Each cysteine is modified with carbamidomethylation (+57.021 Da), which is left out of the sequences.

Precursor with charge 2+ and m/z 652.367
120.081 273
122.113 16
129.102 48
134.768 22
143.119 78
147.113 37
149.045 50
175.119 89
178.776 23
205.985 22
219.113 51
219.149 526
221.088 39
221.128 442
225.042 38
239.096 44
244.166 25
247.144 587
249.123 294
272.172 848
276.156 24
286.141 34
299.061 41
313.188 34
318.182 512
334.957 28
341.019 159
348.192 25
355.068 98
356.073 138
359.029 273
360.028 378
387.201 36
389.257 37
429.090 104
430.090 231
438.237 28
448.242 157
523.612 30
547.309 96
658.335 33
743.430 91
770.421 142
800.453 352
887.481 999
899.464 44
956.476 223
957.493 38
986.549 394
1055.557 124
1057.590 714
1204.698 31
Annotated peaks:
147.113 y(1)
276.156 y(2)
448.242 y(4)
547.309 y(5)
743.430 y(7)
800.453 y(8)
887.481 y(9)
986.549 y(10)
1057.590 y(11)
247.144 b(2)
318.182 b(3)
129.102 y(1)-H2O
219.149 a(2)
219.113 internal FA
120.081 F immonium
Putative IDs: {"VFAVSGPVVTAEK": "secure"}
Modified residues: none; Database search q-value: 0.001; Precursor neutral mass: 1302.719 Da

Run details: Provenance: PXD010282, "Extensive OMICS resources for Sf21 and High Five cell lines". The study's record names Spodoptera frugiperda and Trichoplusia ni. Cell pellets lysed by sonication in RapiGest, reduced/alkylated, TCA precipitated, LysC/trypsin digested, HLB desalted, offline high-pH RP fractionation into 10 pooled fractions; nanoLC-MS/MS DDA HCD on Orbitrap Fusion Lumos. Sample details: strain: High Five; material: cells; extract: tryptic peptides, high pH reversed-phase prefractionated; method: MaxQuant Andromeda peak list, HCD FTMS. Protease used: trypsin. Fragment peaks have been charge-reduced to 1+ wherever their charge could be determined.